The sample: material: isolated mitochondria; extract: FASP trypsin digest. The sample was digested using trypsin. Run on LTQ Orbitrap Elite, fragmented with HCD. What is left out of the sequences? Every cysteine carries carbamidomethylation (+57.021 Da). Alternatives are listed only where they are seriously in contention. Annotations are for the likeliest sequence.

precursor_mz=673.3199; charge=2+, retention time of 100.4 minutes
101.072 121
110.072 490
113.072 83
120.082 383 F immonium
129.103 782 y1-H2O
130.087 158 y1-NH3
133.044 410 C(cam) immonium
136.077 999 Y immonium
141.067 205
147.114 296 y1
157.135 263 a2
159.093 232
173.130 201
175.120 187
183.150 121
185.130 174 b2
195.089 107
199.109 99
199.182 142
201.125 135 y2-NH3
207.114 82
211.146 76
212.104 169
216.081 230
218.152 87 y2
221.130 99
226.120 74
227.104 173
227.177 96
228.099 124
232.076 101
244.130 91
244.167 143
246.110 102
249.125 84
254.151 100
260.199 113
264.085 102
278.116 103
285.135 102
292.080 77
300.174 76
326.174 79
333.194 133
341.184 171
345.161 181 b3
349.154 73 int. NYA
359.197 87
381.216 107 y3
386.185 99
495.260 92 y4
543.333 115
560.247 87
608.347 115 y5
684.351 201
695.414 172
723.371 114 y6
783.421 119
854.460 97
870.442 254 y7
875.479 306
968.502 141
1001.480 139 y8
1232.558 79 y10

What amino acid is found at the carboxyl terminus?
K, that is, lysine.

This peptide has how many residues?
Residue count: 11.

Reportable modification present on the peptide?
No modifications to list.

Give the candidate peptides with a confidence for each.
IACMFDLNYAK (0.99)

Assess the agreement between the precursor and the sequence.
The calculated value is m/z 673.3176, and the resulting error is +3.4 ppm.

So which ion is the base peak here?
m/z 136.077, ion Y immonium, the immonium ion of tyrosine.

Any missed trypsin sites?
Count: 0.